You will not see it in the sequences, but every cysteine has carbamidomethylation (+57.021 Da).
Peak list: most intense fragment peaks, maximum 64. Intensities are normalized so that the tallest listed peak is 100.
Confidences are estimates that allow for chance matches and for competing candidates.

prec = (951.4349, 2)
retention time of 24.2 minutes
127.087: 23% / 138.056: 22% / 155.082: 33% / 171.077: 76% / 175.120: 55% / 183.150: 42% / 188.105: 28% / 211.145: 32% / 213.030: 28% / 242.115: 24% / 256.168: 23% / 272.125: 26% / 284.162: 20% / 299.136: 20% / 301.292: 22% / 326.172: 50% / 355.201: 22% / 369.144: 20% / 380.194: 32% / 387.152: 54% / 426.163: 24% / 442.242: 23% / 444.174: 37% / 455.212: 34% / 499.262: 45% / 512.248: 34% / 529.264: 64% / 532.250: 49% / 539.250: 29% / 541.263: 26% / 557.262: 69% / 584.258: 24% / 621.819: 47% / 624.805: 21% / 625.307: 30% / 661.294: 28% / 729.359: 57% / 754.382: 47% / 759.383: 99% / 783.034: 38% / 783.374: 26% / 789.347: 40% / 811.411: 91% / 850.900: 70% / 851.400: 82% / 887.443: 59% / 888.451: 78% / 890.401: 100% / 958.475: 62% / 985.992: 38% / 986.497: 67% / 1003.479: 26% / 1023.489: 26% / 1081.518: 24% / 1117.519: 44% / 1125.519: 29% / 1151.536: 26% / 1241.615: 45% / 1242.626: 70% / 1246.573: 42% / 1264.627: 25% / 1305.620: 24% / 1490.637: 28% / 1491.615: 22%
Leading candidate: NSPLDEENLTQENQDR
ID confidence: very strong, 99%
Mods: none | Calculated monoisotopic mass: 1900.8399 Da | Mass error: +8.1 ppm | Bonds covered: 11 of 15 | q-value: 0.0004 | Protein: Alpha-1-antichymotrypsin (SERPINA3, P01011) | Residues: 26-41 | Cleavage: one end was not made by the enzyme | Order taken from the database: N1-S2, D5-E6, N13-D15
Fragment ions:
ion	m/z
y1	175.120
b3	299.136
y4	532.250
y5	661.294
y6	789.347
y14 2+	850.900
y14 2+ iso1	851.400
y7	890.401
y8	1003.479
y9	1117.519
y10	1246.573
y12	1490.637

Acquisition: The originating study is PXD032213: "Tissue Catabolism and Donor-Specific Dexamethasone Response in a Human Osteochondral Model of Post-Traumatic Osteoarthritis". Origin (species): Homo sapiens. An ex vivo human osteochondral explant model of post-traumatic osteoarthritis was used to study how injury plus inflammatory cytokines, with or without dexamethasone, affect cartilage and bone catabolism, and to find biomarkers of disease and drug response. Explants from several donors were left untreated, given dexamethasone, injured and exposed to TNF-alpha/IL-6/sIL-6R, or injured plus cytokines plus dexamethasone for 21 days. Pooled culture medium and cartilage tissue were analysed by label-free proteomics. Protein cleavage by trypsin. Which instrument and fragmentation? Q Exactive HF-X and HCD.